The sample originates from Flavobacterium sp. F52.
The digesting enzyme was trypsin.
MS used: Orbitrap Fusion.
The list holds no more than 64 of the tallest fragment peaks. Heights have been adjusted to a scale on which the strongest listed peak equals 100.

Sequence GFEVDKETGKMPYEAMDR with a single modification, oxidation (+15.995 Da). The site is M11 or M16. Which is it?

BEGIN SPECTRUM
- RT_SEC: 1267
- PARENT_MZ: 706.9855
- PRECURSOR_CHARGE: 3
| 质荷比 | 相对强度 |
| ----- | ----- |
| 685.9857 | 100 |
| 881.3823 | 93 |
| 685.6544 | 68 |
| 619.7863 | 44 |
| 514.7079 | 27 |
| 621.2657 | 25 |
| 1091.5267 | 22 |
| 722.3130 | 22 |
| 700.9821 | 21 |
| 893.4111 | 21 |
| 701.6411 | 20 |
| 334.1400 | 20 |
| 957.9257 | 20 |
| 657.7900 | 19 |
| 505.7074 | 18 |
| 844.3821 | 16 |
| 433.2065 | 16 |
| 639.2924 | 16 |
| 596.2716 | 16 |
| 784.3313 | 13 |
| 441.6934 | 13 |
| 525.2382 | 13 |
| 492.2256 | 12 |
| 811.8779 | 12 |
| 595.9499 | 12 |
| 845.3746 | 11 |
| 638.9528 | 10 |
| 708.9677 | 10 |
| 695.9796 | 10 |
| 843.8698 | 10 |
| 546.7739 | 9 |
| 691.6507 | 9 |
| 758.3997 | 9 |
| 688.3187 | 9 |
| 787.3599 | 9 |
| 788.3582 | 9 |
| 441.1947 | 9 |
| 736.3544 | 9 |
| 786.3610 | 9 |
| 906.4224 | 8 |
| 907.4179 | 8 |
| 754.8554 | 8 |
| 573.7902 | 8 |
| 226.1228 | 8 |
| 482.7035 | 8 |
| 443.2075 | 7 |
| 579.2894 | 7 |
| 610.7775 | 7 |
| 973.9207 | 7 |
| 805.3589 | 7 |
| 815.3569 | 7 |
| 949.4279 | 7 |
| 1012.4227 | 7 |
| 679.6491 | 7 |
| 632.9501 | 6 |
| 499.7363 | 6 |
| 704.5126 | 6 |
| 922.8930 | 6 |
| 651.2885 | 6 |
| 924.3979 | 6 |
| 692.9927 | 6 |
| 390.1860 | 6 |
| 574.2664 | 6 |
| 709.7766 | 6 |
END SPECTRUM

Ion evidence (b11++ at 619.7863, y5 at 621.2657 and y7 at 881.3823) fits M11, not M16. Answer: M11 (GFEVDKETGKM(+15.99)PYEAMDR).

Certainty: 99%
Peak labels:
  492.23 y4
  621.27 y5
  784.33 y6
  881.38 y7
  441.19 y7++
  514.71 y8++
  657.79 y11++
  722.31 y12++
  786.36 y13++
  843.87 y14++
  893.41 y15++
  957.93 y16++
  638.95 y16+++
  334.14 b3
  433.21 b4
  805.36 b7
  906.42 b8
  1091.53 b10
  619.79 b11++
  505.71 y8-H2O++
  811.88 y14-CH4SO++
  949.43 y16-NH3++
  787.36 b7-H2O
  788.36 b7-NH3
  610.78 b11-H2O++
  685.65 precursor-CH4SO+++
  700.98 precursor-H2O+++
  639.29 y16+++ iso1
  685.99 precursor-CH4SO+++ iso1
  907.42 b8 iso1